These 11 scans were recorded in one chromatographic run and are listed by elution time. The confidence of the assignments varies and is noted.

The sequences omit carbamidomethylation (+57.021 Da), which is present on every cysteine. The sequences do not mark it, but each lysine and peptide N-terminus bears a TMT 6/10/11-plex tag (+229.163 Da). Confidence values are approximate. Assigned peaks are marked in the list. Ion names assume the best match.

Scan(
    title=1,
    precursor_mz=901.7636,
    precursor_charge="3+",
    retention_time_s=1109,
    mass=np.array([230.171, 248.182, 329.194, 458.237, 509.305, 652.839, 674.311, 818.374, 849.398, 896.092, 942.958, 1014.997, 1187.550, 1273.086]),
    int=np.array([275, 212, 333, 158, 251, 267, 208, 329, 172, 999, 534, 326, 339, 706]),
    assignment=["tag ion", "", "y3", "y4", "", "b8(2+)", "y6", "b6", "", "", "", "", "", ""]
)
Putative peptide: GESAEDKEHEEGRDSEEGPR picked at isotope +2 (prob. 90%)
Share of listed intensity explained: 31% | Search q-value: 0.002 | Protein match: Hepatoma-derived growth factor-related protein 2 (HDGFL2, Q7Z4V5) | Position in protein: 611-630 | Observed mass: 2702.269 Da (M+2 peak) | Order taken from the database: G1-D6, K7-E8, H9-D14, S15-E16, G18-R20

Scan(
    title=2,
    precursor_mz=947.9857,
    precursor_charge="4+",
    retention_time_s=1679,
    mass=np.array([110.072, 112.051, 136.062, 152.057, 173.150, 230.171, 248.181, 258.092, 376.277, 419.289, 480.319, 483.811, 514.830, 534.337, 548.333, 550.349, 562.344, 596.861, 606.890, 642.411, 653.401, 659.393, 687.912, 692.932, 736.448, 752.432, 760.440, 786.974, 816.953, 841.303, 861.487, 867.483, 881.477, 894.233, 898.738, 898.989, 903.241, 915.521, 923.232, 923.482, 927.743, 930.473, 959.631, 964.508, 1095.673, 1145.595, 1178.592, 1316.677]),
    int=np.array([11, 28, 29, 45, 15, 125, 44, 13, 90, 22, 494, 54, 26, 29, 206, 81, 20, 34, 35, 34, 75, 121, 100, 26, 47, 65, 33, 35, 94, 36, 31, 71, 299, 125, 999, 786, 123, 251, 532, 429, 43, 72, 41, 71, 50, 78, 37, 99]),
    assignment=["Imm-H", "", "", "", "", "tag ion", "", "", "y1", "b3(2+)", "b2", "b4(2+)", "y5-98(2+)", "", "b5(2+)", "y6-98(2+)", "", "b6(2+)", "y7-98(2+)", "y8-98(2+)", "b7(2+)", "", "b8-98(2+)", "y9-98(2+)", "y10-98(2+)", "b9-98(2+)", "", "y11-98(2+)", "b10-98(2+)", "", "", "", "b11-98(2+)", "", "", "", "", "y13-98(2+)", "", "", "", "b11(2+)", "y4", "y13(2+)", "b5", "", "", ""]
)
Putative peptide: HIKEEPLS(ph)EEEPCTSTAIAS(ph)PEKK picked at isotope +2 (prob. 99%)
Share of listed intensity explained: 39% | Protein match: Nucleolar protein 58 (NOP58, Q9Y2X3) | Position in protein: 495-518 | Observed mass: 3787.914 Da (M+2 peak) | Order taken from the database: H1-I2, S8-E11, P12-S20, P21-K23

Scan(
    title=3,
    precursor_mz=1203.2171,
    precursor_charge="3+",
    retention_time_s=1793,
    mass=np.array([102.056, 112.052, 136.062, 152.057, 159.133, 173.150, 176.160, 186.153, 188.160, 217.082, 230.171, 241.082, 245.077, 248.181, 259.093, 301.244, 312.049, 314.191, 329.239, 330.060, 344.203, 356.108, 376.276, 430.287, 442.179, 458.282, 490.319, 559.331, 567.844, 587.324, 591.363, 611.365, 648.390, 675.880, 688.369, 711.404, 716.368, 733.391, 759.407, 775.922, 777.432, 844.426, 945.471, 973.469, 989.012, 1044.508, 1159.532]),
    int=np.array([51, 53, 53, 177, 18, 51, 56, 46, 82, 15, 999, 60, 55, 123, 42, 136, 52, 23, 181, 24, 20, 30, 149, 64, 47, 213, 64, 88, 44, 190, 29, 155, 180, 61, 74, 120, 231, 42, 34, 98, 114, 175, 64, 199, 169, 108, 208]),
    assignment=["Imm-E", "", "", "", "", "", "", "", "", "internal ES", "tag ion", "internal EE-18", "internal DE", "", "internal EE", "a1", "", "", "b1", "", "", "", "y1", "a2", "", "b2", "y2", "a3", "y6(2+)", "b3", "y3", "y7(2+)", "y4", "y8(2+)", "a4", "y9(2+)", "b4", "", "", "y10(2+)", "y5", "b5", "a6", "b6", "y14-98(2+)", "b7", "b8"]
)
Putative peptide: VEEEQEADEEDVS(ph)EEEAESKEGTNK picked at isotope +1 (prob. 80%) / VEEEQEADEEDVSEEEAES(ph)KEGTNK picked at isotope +1 (prob. 20%)
Positional isomers that this scan does not fully resolve.
Protein match: Thioredoxin-related transmembrane protein 1 (TMX1, Q9H3N1) | Position in protein: 235-259 | Observed mass: 3606.629 Da (M+1 peak)

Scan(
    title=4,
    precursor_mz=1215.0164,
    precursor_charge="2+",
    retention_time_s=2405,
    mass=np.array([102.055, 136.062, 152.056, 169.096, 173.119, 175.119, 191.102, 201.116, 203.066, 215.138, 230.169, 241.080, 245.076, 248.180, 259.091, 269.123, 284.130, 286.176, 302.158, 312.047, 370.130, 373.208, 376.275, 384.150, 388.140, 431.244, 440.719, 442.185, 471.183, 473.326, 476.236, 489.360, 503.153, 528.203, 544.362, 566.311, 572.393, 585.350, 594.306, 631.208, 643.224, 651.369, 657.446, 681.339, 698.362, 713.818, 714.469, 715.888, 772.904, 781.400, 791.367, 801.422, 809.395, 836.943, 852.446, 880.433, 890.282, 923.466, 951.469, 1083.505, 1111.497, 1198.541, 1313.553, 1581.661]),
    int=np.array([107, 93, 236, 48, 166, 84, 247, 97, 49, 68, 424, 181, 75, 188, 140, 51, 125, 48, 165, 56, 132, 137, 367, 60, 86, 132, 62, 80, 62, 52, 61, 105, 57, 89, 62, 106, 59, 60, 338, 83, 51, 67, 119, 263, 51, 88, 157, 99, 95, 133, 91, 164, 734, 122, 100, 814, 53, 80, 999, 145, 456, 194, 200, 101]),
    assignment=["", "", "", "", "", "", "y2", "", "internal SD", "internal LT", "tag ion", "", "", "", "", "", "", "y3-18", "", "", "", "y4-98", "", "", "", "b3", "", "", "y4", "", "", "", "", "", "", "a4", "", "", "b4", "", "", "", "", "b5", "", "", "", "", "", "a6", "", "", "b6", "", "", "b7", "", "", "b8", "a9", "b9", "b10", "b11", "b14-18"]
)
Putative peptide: GGSYSQAACSDSAQGSDVS(ph)LTA picked at isotope +1 (prob. 80%) / GGSYSQAACSDS(ph)AQGSDVSLTA picked at isotope +1 (prob. 5%) / GGSYSQAACSDSAQGS(ph)DVSLTA picked at isotope +1 (prob. 5%)
Positional isomers that this scan does not fully resolve.
Protein match: HLA class I histocompatibility antigen, B alpha chain (HLA-B, P01889) | Position in protein: 341-362 | Observed mass: 2428.018 Da (M+1 peak)

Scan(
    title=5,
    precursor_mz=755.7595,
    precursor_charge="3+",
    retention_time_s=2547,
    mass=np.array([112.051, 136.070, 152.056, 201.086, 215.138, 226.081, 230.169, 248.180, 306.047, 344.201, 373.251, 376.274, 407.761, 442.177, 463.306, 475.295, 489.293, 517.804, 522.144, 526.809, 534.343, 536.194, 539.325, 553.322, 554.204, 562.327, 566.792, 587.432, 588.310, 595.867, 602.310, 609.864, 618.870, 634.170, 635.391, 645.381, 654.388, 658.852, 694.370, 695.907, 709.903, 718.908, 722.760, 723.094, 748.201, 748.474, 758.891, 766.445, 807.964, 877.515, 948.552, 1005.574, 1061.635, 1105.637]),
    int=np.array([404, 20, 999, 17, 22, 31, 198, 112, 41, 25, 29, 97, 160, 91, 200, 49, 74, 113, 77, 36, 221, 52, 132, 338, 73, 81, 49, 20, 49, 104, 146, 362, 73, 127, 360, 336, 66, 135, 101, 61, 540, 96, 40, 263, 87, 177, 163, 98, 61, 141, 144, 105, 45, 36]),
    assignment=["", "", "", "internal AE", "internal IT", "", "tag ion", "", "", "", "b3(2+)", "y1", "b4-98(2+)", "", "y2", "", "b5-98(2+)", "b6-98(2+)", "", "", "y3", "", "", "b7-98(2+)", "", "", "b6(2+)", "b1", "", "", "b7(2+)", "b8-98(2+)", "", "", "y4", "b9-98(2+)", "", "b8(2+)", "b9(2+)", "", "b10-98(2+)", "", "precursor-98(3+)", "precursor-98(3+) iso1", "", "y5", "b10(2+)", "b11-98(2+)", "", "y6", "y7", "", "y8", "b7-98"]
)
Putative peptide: KTGS(ph)YGALAEITASK picked at isotope +1 (prob. 95%)
Share of listed intensity explained: 60% | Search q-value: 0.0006 | Protein match: Protein phosphatase 1 regulatory subunit 12A (PPP1R12A, O14974) | Position in protein: 442-456 | Observed mass: 2264.257 Da (M+1 peak) | Order taken from the database: T2-G3, S4-G6

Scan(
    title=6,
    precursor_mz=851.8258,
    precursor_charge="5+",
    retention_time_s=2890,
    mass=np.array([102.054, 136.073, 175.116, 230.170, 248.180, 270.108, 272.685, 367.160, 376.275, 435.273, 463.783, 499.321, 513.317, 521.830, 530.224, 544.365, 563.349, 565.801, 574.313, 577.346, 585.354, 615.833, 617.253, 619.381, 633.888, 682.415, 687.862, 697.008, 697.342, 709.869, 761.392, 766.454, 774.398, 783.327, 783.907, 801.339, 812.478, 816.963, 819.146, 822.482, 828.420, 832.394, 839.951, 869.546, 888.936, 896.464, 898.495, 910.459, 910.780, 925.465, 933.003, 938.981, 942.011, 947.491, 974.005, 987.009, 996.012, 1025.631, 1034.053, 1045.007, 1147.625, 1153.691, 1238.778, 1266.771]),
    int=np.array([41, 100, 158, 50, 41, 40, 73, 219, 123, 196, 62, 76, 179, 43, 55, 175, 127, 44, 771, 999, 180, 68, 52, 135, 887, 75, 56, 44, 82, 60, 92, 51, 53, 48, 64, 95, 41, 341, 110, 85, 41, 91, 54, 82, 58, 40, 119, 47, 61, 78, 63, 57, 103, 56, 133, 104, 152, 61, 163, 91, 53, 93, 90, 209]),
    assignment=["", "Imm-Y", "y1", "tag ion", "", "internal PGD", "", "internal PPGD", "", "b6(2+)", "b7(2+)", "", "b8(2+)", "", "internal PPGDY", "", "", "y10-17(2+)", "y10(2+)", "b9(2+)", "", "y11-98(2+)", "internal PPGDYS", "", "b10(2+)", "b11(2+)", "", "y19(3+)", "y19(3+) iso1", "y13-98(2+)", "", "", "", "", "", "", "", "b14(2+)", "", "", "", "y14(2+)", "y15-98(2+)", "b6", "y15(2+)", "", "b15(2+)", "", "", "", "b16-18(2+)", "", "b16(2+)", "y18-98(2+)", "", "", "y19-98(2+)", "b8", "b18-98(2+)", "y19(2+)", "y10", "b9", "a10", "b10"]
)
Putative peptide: RVVLGDGVQLPPGDYSTT(ph)PGGTLFSTT(ph)PGGTRIIYDR picked at isotope +2 (prob. 75%)
Observed mass: 4254.093 Da (M+2 peak)

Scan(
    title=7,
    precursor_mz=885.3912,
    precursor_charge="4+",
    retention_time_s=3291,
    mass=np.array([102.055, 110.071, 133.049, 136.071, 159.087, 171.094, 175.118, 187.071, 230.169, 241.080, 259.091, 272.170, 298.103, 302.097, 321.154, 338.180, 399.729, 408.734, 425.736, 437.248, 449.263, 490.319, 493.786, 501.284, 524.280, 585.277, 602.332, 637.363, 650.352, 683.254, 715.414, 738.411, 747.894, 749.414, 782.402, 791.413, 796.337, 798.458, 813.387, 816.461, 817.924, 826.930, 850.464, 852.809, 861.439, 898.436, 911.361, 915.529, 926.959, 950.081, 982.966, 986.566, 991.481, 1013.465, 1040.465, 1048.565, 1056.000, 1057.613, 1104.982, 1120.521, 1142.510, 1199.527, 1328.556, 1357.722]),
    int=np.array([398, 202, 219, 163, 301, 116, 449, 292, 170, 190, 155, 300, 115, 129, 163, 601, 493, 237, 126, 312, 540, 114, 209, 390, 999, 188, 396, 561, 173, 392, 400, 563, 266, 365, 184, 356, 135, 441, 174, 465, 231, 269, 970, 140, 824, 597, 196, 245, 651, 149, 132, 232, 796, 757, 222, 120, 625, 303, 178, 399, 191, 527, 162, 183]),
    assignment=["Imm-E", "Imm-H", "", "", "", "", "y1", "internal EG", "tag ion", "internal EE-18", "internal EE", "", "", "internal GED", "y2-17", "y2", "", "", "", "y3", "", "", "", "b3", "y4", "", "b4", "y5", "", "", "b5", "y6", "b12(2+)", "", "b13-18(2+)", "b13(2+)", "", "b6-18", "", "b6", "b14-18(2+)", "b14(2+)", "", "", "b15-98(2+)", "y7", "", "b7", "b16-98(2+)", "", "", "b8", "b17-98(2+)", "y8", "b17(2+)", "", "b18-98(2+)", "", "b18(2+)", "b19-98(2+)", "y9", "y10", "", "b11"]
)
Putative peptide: VGDTITVAAWNHSAS(ph)MEEEGEDCTLSVYR picked at isotope +2 (prob. 65%) / VGDTITVAAWNHS(ph)ASMEEEGEDCTLSVYR picked at isotope +2 (prob. 35%)
Positional isomers that this scan does not fully resolve.
Protein match: Leucine zipper protein 1 (LUZP1, Q86V48) | Position in protein: 1009-1037 | Observed mass: 3537.536 Da (M+2 peak)

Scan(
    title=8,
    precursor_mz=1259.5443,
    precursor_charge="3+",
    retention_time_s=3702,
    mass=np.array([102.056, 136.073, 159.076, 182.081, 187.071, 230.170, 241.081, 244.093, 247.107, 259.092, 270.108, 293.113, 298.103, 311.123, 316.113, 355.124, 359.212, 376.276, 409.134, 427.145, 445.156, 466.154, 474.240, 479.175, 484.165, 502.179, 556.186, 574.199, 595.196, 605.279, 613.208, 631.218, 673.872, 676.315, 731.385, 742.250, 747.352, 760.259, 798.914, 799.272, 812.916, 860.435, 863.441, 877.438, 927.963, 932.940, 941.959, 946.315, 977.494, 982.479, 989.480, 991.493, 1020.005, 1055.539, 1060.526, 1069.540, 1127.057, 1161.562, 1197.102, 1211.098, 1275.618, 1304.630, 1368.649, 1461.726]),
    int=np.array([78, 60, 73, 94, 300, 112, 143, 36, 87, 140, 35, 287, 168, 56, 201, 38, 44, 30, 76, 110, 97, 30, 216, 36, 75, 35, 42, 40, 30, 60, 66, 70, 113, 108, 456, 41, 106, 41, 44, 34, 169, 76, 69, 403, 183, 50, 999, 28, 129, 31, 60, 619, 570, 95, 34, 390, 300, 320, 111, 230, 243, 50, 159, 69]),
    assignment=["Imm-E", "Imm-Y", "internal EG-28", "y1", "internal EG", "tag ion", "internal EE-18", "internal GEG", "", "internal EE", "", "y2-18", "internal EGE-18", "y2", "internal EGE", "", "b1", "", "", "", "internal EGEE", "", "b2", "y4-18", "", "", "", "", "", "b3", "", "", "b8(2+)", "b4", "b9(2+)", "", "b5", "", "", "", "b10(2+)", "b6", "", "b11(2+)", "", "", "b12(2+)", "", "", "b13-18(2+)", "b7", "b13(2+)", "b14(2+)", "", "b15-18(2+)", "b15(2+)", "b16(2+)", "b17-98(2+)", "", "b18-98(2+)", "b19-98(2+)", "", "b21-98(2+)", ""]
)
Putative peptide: EDMAALEKDYEEVGVDS(ph)VEGEGEEEGEEY picked at isotope +2 (prob. 99%)
Share of listed intensity explained: 82% | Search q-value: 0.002 | Observed mass: 3775.611 Da (M+2 peak) | Order taken from the database: S17-E27

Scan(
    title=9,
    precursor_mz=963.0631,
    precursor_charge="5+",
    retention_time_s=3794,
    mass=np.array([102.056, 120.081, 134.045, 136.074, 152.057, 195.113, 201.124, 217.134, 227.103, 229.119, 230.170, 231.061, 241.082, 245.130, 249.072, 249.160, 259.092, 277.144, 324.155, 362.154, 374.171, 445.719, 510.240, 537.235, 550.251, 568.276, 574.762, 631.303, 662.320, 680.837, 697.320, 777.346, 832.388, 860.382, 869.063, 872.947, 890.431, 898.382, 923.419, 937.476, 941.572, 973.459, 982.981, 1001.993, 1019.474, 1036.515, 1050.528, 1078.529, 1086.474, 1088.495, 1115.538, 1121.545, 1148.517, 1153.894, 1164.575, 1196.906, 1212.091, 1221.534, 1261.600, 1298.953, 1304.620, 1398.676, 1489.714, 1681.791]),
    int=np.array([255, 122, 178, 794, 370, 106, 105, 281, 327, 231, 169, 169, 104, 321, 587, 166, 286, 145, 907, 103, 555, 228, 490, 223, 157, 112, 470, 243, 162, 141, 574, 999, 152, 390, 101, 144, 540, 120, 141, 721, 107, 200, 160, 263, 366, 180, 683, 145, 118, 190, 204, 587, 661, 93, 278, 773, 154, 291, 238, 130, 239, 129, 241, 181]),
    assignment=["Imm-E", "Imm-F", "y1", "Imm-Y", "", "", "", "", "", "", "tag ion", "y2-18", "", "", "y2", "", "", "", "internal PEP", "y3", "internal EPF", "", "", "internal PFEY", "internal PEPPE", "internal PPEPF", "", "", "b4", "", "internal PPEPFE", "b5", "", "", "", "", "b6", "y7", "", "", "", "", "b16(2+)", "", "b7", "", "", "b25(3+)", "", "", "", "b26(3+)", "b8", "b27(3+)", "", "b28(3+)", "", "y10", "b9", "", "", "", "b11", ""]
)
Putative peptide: DTSEDIEELVEPVAAHGPKIEEEEQEPEPPEPFEYIDD picked at isotope +2 (prob. 85%)
Share of listed intensity explained: 54% | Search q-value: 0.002 | Protein match: 26S proteasome non-ATPase regulatory subunit 1 (PSMD1, Q99460) | Position in protein: 916-953 | Observed mass: 4810.279 Da (M+2 peak) | Order taken from the database: D1-E4, V10-E11, P12-H16, G17-Q25, P29-E31, P32-Y35

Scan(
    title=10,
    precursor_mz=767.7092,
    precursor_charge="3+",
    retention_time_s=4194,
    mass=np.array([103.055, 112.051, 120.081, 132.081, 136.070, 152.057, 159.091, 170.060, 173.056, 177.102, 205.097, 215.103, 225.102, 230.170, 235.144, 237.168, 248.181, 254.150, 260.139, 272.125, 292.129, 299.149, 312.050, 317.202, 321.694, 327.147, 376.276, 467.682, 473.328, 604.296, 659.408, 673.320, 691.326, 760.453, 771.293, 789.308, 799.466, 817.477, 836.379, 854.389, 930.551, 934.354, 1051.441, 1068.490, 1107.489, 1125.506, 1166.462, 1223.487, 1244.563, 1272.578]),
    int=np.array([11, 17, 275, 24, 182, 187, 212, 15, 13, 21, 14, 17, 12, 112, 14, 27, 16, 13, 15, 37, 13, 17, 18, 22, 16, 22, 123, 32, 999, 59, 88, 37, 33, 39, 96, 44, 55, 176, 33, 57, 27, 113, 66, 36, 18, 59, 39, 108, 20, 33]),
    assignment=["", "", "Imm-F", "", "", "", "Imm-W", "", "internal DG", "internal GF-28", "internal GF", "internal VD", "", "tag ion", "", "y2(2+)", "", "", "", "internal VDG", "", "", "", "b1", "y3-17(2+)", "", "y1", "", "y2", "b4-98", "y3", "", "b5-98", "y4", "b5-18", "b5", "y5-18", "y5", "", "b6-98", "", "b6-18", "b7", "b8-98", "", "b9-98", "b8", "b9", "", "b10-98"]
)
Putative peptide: SSS(ph)MSYVDGFIGTWPK picked at isotope +1 (prob. 55%) / SS(ph)SMSYVDGFIGTWPK picked at isotope +1 (prob. 40%)
Positional isomers that this scan does not fully resolve.
Protein match: Calmodulin-regulated spectrin-associated protein 2 (CAMSAP2, Q08AD1) | Position in protein: 414-429 | Observed mass: 2300.106 Da (M+1 peak)

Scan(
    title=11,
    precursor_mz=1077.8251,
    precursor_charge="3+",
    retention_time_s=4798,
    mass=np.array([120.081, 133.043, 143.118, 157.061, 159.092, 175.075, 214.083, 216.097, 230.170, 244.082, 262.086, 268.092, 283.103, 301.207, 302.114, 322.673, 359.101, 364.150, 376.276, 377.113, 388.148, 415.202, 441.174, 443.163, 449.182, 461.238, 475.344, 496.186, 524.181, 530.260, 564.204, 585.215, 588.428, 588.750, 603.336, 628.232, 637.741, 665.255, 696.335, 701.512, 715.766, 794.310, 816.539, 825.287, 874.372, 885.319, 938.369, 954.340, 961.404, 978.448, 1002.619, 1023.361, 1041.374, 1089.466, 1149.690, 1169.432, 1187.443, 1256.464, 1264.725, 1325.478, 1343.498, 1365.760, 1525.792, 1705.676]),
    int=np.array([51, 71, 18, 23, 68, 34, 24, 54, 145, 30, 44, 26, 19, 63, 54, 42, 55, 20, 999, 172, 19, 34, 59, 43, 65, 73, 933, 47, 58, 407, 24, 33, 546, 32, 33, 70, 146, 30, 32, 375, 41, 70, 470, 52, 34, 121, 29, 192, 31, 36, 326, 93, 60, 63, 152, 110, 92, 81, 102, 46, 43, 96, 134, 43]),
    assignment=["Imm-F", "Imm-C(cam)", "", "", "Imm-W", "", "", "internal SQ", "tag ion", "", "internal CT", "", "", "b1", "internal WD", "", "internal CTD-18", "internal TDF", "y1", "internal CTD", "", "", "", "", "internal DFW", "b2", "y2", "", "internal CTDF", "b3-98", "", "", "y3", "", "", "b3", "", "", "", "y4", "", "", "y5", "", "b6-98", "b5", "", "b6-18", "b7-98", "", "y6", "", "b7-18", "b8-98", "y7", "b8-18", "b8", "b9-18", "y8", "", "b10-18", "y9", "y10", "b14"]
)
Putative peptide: ACS(ph)PCSSQSSSSGICTDFWDLLVK picked at isotope +1 (prob. 99%)
Share of listed intensity explained: 85% | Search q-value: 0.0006 | Protein match: E3 ubiquitin-protein ligase HUWE1 (HUWE1, Q7Z6Z7) | Position in protein: 3371-3394 | Observed mass: 3230.453 Da (M+1 peak) | Order taken from the database: P4-C5, S6-Q8, S9-I14

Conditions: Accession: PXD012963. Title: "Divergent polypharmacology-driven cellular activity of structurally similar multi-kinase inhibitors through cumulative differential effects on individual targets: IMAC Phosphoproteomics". The sample comes from Homo sapiens. Experimental condition: strain: NCI-H1155; material: cells; health: lung cancer cell line; dose: 1 µM; time: 3 h; extract: IMAC phosphopeptide enrichment; tmt channels: DMSO vehicle, foretinib, cabozantinib (duplicates each). The digest was prepared with trypsin. The measurements were made on Q Exactive.